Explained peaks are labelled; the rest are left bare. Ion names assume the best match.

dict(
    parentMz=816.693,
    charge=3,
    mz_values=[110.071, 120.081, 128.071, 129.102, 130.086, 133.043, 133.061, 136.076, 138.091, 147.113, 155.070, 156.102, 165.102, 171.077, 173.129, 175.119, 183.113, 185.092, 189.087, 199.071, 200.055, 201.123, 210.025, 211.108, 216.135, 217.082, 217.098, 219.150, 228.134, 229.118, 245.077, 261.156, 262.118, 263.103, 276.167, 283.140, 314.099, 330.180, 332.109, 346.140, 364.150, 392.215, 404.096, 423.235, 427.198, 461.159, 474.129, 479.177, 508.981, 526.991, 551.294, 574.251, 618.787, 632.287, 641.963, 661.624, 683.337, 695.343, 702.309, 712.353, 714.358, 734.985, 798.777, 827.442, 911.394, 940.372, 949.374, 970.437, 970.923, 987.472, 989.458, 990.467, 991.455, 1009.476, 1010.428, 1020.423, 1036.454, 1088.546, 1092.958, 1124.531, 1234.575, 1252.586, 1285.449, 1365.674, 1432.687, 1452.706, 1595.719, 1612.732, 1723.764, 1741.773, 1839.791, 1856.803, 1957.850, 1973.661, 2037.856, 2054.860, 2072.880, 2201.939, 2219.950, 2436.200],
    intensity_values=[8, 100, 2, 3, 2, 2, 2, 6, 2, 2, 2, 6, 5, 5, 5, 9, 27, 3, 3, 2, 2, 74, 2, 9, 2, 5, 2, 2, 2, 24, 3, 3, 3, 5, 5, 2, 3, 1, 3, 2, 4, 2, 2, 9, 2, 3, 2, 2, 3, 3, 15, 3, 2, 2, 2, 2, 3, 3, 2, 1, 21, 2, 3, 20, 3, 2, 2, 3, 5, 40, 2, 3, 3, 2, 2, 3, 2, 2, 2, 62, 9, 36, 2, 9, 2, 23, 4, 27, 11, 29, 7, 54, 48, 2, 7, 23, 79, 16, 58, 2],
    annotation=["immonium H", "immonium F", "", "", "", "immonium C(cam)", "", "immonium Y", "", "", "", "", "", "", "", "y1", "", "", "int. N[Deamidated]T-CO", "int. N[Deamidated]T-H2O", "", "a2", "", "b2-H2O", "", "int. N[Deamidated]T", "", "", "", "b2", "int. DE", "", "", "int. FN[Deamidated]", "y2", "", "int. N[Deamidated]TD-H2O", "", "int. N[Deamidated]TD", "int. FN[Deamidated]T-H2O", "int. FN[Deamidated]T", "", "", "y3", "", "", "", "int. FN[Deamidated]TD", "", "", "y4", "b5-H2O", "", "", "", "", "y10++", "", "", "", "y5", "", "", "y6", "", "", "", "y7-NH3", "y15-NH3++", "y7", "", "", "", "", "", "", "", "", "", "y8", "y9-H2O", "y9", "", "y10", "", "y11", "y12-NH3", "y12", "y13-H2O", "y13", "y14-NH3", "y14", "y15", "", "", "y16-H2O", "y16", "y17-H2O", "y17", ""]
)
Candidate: EVFN[Deamidated]TDEC[Carbamidomethyl]SIQHC[Carbamidomethyl]LYQFTR
Estimated confidence: 0.50
Competing matches: EVFNTDEC[Carbamidomethyl]SIQHC[Carbamidomethyl]LYQFTR picked at isotope +1 (0.25)
The extra dalton could be deamidation or an isotope peak.
Precursor neutral mass: 2447.057 Da

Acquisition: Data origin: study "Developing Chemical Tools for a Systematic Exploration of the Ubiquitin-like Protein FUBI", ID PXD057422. The origin of the sample is Homo sapiens. Cleaved with trypsin. Mass spectrometer: Orbitrap Exploris 480. Charge deconvolution was applied to those fragments whose charge was readable.